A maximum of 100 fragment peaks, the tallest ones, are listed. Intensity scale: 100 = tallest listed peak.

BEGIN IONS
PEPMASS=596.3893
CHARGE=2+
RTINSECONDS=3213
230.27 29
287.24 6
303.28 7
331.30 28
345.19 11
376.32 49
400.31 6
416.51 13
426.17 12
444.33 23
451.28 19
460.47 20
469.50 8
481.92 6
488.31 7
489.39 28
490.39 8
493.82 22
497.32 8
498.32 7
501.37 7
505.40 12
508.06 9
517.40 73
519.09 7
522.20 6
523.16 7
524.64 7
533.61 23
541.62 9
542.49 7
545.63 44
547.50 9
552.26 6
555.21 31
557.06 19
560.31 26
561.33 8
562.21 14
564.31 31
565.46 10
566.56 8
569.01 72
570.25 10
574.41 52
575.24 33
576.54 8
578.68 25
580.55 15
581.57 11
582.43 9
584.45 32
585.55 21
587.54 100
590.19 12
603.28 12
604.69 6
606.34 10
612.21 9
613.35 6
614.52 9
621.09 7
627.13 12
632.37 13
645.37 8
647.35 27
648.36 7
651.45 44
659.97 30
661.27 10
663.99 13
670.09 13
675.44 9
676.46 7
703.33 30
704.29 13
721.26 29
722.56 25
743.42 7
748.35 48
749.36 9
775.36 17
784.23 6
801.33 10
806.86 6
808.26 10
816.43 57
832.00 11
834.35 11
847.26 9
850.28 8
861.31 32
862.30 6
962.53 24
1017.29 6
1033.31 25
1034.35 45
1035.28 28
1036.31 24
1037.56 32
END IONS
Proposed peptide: (tmt)-TITSALK(tmt), possible; else (tmt)-TLTSALK(tmt), possible
The sequence fits with Ile and with Leu.
Peak identities under the best match:
mz,ion
303.28,a1
331.30,b1
376.32,y1
426.17,b2-H2O
444.33,b2
489.39,y2
490.39,y2 isotope
517.40,a3
560.31,y3
561.33,y3 isotope
587.54,precursor-H2O^2
632.37,b4
647.35,y4
648.36,y4 isotope
703.33,b5
704.29,b5 isotope
748.35,y5
749.36,y5 isotope
816.43,b6
861.31,y6
862.30,y6 isotope

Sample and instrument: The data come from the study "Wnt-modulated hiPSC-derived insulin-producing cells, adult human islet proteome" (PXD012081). In terms of species, the sample is from Homo sapiens. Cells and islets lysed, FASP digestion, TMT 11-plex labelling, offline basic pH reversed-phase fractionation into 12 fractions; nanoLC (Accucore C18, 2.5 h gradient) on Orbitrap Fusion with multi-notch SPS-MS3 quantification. Sample conditions: run type: fraction series; material: hiPSC-derived pancreatic endocrine cells and adult pancreatic islets (mixed in TMT pool); extract: basic pH reversed-phase peptide fraction. Proteolysis was carried out with trypsin. Instrument used: Orbitrap Fusion. Fragmentation used: CID. The fragment scans are low resolution (about ±0.5 m/z).